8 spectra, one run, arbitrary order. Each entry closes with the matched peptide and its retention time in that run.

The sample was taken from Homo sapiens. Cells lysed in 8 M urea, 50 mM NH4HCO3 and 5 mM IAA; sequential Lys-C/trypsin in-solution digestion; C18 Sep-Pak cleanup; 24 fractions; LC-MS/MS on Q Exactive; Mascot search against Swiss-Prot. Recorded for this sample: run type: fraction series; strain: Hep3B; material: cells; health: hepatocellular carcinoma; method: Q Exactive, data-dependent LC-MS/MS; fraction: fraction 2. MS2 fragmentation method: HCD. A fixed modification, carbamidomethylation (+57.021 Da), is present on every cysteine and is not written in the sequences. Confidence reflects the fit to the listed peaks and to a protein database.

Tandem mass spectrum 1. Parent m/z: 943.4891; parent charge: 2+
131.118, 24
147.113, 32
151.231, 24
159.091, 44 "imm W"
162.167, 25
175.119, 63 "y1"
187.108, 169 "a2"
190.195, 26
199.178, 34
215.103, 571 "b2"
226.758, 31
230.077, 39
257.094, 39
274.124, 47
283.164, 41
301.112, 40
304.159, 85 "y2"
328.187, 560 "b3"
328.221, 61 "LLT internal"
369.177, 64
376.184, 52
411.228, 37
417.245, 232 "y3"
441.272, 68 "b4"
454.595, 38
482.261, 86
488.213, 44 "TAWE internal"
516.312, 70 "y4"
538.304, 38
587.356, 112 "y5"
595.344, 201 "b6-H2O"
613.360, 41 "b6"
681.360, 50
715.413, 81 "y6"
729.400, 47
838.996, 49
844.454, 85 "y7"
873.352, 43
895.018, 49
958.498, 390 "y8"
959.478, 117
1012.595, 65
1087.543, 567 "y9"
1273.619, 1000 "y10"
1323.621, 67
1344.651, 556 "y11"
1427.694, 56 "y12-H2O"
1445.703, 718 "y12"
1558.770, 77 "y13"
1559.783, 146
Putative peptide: DVLLTAWENEQAVIER 99%
Retention time: 47.7 min

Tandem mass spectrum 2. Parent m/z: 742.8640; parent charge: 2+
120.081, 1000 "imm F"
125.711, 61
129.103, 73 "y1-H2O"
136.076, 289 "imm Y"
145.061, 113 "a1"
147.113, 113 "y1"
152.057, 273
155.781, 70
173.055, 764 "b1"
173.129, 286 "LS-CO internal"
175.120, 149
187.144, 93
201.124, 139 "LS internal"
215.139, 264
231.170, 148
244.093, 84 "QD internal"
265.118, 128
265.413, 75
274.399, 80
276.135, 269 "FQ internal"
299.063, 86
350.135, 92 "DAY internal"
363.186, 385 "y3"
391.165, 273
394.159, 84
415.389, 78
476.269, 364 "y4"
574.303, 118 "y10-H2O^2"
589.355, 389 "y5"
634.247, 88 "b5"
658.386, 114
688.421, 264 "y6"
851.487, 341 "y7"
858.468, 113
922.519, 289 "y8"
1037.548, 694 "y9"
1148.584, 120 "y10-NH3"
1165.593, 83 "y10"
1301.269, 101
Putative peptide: [Carbamyl]-EFQDAYVLLSEK 99%
Retention time: 48.9 min

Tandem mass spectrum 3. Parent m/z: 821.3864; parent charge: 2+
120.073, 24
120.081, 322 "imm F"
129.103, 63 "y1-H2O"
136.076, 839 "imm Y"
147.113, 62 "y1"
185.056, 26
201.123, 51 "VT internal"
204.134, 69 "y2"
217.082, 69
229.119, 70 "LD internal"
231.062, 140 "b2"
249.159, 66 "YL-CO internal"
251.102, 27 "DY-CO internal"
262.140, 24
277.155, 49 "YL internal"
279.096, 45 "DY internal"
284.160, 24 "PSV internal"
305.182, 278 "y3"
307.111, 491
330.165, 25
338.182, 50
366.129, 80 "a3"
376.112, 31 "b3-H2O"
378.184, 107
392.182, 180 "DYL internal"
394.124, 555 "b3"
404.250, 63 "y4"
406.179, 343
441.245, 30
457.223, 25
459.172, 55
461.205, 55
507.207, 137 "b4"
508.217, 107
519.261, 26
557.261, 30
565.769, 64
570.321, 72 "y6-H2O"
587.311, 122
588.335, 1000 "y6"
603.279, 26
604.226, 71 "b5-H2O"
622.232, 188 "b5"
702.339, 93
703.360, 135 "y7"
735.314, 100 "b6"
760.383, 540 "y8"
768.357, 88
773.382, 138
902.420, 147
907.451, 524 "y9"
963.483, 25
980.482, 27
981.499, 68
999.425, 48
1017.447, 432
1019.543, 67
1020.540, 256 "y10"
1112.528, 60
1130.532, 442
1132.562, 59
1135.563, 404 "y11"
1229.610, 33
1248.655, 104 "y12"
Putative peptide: DDYLDLFGDPSVTGK 99%
Retention time: 45.0 min

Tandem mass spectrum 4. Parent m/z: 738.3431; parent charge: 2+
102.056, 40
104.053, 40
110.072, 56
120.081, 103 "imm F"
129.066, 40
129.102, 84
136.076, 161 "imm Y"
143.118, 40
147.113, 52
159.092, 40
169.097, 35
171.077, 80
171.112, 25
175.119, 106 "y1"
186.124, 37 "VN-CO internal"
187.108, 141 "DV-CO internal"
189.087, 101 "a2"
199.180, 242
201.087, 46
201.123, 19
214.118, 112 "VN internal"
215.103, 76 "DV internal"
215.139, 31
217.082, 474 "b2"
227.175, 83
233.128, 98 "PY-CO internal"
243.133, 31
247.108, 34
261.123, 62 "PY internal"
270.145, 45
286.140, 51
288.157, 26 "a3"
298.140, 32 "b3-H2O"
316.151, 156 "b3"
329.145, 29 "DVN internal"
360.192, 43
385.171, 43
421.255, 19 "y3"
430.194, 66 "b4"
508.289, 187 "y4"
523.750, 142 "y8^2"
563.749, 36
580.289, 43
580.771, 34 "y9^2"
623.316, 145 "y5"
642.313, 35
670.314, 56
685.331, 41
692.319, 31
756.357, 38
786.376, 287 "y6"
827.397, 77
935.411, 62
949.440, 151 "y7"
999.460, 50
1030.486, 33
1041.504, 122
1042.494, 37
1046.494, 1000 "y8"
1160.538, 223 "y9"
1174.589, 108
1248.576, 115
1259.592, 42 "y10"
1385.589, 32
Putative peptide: TDVNPYYDSFVR 99%
Retention time: 32.3 min

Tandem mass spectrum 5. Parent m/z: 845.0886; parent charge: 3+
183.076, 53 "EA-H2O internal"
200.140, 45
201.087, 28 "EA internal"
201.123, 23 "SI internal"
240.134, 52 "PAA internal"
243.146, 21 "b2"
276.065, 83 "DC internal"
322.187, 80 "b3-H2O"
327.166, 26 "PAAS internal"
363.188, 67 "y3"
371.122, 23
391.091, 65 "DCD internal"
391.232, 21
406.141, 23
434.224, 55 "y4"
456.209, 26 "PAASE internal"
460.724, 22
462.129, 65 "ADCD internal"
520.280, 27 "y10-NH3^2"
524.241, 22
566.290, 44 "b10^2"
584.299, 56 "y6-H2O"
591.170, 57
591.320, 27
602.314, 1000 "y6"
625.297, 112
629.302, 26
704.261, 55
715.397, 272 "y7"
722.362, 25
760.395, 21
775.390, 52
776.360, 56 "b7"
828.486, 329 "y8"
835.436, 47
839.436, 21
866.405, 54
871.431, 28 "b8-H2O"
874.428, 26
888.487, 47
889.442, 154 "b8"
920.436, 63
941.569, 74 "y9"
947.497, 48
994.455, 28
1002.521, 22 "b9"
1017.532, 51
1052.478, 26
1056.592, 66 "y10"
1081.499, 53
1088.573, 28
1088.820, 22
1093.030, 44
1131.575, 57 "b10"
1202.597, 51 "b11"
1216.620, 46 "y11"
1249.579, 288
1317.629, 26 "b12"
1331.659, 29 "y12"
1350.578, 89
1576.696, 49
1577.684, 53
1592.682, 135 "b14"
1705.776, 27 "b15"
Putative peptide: [Carbamyl]-AKPYEGSILEADCDILIPAASEK 99%
Retention time: 44.3 min

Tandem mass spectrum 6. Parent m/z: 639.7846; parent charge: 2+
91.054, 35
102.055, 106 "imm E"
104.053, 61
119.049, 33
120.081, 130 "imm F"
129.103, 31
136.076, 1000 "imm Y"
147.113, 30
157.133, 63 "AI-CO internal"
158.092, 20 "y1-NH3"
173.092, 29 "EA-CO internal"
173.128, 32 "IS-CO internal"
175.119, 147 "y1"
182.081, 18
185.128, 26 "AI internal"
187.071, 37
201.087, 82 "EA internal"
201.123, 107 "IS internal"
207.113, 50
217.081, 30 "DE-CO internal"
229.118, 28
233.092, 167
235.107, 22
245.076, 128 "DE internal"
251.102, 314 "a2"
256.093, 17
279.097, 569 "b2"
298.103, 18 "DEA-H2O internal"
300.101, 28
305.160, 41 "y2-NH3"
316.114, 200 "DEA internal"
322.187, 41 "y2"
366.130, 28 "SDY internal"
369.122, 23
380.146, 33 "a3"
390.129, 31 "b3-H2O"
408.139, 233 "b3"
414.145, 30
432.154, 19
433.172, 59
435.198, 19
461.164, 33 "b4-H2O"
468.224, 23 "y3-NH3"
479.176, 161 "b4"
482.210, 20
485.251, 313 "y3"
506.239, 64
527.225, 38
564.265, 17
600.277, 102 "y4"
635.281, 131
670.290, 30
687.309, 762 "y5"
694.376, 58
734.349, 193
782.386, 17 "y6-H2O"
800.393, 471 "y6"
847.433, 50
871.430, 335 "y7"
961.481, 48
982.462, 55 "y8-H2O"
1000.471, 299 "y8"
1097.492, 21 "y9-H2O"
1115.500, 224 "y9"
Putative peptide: YDEAISDYFR 99%
Retention time: 34.7 min

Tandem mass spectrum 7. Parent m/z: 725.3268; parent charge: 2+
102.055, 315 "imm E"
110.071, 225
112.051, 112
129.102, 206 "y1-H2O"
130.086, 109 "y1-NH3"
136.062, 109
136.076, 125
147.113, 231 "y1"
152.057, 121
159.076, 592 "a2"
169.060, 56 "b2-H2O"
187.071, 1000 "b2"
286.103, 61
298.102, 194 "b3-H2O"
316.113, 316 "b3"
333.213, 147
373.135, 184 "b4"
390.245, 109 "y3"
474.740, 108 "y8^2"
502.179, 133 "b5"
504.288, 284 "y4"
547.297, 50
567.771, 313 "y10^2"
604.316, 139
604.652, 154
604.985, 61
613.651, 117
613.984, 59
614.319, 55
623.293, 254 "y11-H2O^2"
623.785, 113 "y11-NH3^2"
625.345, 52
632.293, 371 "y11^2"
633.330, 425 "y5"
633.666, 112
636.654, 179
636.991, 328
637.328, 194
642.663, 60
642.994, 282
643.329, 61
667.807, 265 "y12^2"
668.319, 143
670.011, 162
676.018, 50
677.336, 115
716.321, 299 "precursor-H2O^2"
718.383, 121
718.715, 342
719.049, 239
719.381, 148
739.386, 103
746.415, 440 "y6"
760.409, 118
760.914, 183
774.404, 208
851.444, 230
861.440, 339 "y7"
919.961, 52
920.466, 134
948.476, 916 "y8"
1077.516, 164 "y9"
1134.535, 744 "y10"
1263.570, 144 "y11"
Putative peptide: DAEGESDLENSRK 99%
Retention time: 12.7 min

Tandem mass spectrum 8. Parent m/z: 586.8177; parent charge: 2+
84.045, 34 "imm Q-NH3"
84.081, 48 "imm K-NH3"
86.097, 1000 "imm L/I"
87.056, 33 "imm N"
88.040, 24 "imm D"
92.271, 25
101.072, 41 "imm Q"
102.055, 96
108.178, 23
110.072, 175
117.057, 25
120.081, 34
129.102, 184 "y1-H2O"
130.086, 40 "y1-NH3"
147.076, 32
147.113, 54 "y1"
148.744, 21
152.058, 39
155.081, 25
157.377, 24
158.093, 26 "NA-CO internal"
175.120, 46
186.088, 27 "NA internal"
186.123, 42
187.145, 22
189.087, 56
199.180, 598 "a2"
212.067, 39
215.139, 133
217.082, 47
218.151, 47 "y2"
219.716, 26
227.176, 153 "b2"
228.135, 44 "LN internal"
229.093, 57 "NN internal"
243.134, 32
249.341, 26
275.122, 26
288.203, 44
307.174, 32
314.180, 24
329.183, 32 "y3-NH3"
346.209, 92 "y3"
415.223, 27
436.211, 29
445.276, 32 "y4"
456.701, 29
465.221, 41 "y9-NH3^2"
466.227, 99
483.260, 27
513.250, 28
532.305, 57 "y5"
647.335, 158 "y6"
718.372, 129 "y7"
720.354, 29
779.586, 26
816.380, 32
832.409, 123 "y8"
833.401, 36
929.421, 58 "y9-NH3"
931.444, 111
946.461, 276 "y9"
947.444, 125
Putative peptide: LLNNADSVQAK 99%
Retention time: 15.6 min